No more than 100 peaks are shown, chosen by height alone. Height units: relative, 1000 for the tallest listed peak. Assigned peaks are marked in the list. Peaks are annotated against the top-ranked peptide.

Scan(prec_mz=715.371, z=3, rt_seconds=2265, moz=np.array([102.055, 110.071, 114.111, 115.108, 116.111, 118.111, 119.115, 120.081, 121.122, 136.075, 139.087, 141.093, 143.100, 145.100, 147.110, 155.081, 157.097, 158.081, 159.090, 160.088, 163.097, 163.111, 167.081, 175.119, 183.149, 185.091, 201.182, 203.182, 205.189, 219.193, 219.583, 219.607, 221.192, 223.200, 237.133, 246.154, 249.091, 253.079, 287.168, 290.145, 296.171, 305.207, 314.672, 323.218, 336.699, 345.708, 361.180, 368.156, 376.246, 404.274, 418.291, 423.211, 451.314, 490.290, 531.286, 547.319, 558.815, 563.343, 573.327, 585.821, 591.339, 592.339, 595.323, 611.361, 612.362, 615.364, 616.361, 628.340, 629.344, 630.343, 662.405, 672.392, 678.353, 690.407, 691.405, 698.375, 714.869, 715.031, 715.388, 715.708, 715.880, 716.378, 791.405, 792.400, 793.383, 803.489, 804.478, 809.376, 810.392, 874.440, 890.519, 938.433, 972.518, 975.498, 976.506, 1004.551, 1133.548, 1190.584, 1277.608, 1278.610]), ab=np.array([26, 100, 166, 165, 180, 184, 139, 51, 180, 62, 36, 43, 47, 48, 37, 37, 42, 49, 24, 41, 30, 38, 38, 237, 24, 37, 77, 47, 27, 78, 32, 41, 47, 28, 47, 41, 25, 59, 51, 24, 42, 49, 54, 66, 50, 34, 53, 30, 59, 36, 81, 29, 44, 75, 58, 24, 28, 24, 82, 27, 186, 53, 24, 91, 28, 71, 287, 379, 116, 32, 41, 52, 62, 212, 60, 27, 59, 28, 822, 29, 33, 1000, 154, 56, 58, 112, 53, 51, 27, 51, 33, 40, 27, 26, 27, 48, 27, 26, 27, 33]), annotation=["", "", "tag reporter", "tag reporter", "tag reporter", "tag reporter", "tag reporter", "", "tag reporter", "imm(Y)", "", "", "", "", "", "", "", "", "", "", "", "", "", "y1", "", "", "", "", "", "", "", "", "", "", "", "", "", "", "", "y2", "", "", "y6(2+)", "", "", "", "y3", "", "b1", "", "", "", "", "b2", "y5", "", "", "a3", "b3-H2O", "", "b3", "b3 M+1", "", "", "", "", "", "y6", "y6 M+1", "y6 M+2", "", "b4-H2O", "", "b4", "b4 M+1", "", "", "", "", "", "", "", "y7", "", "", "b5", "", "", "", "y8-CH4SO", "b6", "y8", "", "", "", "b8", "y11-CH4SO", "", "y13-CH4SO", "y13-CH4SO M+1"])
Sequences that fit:
#1 [iTRAQ8plex]-ANTVLSGGTTM[Oxidation]YPGIADR - 99%
Elemental formula: C84[13C]7H150N25[15N]O31S | Calculated mass: 2143.0886 Da | Backbone bonds with an ion: 14 of 17 | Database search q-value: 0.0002 | Neutral mass: 2143.091 Da | Specificity: one end was not made by the enzyme

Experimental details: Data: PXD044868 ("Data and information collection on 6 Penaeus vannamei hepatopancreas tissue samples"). The biological material was derived from Penaeus vannamei. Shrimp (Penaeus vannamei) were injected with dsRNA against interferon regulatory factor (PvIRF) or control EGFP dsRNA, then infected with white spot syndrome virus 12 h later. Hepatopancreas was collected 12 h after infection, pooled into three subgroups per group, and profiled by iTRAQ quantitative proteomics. Hepatopancreas protein extraction, iTRAQ labelling of pooled subgroups (3 per group), LC-MS/MS on a Q Exactive HF. Sample conditions: material: hepatopancreas; treatment: white spot syndrome virus infection; time: 12 h post infection. Proteolytic enzyme: trypsin. Recorded on Q Exactive HF.